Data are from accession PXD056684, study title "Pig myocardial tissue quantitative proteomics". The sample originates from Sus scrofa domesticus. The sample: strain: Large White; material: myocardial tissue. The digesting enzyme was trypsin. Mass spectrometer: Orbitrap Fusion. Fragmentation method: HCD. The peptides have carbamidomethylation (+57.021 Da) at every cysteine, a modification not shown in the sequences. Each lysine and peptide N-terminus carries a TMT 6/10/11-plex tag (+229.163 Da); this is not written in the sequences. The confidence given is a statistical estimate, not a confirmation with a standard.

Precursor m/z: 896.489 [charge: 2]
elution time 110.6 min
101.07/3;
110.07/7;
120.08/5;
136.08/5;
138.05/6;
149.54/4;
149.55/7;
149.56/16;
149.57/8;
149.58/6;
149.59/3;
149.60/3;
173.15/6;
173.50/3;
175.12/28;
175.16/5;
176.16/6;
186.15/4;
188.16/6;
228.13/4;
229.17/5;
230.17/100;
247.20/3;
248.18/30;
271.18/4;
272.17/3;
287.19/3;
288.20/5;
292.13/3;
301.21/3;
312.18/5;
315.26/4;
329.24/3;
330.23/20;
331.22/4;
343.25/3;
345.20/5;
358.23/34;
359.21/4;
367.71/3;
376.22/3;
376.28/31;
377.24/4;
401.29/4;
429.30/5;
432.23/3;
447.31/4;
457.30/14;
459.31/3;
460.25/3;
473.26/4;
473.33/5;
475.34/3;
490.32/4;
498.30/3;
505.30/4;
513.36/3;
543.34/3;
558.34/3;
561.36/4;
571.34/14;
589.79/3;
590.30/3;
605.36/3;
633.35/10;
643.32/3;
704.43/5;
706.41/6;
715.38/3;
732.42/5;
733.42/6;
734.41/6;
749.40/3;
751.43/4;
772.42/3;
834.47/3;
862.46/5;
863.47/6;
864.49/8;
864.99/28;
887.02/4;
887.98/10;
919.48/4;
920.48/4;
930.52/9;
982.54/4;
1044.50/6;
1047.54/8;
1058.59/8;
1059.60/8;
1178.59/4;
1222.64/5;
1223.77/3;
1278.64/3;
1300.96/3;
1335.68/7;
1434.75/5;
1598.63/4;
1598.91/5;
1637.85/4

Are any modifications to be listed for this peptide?
No, there is none to report.

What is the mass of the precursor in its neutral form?
In daltons, 1790.963, from (m/z − 1.00728) × 2.

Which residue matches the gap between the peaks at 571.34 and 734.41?
It works out to 163.07, which fits tyrosine (Y) (residue mass 163.06).

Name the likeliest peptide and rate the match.
QVNYQGQMVNLIR
Conf.: 0.99
Runners-up: n/a

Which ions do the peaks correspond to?
175.12 -> y1+ | 288.20 -> y2+ | 401.29 -> y3+ | 930.52 -> y8+ | 1335.68 -> y11+ | 1434.75 -> y12+ | 358.23 -> b1+ | 457.30 -> b2+ | 571.34 -> b3+ | 734.41 -> b4+ | 862.46 -> b5+ | 919.48 -> b6+ | 1047.54 -> b7+ | 1178.59 -> b8+ | 271.18 -> y2-NH3+ | 498.30 -> y4-NH3+ | 330.23 -> a1+ | 429.30 -> a2+ | 543.34 -> a3+ | 706.41 -> a4+ | 887.98 -> prec-NH3++ | 101.07 -> immonium Q | 136.08 -> immonium Y | 230.17 -> intact tag | 920.48 -> b6+ 13C

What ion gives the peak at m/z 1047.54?
The peak at m/z 1047.54 is assigned to b7+, which represents the first 7 residues (QVNYQGQ), charge 1+.

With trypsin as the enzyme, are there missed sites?
Missed cleavages: none.